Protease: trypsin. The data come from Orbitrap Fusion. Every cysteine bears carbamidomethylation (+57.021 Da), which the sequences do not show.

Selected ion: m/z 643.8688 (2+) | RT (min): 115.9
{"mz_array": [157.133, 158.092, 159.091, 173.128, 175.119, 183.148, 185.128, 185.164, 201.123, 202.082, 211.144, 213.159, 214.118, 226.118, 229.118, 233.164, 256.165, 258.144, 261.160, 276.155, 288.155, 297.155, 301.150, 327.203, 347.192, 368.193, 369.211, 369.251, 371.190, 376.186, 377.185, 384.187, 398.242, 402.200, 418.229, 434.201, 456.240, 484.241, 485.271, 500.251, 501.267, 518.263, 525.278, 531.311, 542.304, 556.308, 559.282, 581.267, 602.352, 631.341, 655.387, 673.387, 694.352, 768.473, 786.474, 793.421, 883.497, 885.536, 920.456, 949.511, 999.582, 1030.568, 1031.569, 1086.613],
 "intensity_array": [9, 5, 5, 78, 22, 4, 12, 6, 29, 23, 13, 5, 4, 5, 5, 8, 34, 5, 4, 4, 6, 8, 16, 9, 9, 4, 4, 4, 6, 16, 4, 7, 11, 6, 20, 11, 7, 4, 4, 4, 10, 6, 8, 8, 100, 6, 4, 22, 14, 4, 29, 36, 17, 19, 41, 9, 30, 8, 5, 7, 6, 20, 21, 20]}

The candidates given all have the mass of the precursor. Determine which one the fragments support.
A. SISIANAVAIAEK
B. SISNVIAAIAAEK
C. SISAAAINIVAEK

B. The b and y ion matches total 7 for A, 14 for B and 9 for C.

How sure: 0.99
Matched peaks:
157.13: internal IA-28
173.13: a2
185.13: internal IA
185.16: internal VI-28
201.12: b2
202.08: internal SN
213.16: internal VI
214.12: internal NV
258.14: y2-18
276.16: y2
288.16: b3
301.15: internal SNV
327.20: internal NVI
347.19: y3
369.25: internal IAAI
384.19: b4-18
398.24: internal NVIA
402.20: b4
418.23: y4
484.24: b5-17
501.27: b5
531.31: y5
602.35: y6
673.39: y7
786.47: y8
885.54: y9
999.58: y10
1086.61: y11
Likely co-fragmented peptide: AALFDLLPAGAAR, 2+, precursor 643.37. Ions: y1 175.12, b3 256.17, b5 518.26, y6 542.30, b6 631.34, y7 655.39, y8 768.47, y9 883.50, y10 1030.57